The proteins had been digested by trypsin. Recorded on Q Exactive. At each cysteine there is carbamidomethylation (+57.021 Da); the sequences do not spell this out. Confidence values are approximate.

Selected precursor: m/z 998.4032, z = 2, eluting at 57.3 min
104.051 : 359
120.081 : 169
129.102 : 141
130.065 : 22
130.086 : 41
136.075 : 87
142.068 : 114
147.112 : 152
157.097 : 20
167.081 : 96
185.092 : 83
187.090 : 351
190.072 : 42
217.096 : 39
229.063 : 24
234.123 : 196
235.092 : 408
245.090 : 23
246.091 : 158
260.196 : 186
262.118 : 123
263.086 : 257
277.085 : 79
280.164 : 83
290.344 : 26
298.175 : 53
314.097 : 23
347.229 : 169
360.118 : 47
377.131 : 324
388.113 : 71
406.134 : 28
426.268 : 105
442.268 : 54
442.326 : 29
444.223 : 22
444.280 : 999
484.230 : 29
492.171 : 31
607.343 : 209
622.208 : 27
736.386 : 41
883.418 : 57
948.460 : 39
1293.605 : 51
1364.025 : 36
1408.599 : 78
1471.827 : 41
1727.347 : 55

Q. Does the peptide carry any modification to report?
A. Yes, the peptide has oxidation on M10.

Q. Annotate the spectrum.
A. {"y1": 147.112, "y2": 260.196, "y3": 347.229, "y4": 444.280, "y5": 607.343, "y6": 736.386, "y7": 883.418, "b2": 263.086, "b3": 377.131, "y1-H2O": 129.102, "y1-NH3": 130.086, "y4-H2O": 426.268, "y8-CH4SO": 948.460, "y12-CH4SO": 1408.599, "a2": 235.092, "int PS-CO": 157.097, "int PS-H2O": 167.081, "int PS": 185.092, "int NF-CO": 234.123, "int MN": 246.091, "int NF": 262.118, "int EM[+15.9949]": 277.085, "int PSL-H2O": 280.164, "int PSL": 298.175, "int NFDD": 492.171, "immonium M": 104.051, "immonium F": 120.081, "immonium Y": 136.075}

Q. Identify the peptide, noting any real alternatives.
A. MMNFDDTEEM[+15.9949]EYPSLK
Probability: 99%
Not ruled out: none in contention

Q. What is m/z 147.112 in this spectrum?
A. Peak m/z 147.112 -> y1: the last residue (K), charge 1+.

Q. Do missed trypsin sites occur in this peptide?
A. No missed cleavages.

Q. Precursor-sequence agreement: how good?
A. Theoretical m/z 998.4047; mass error -1.5 ppm.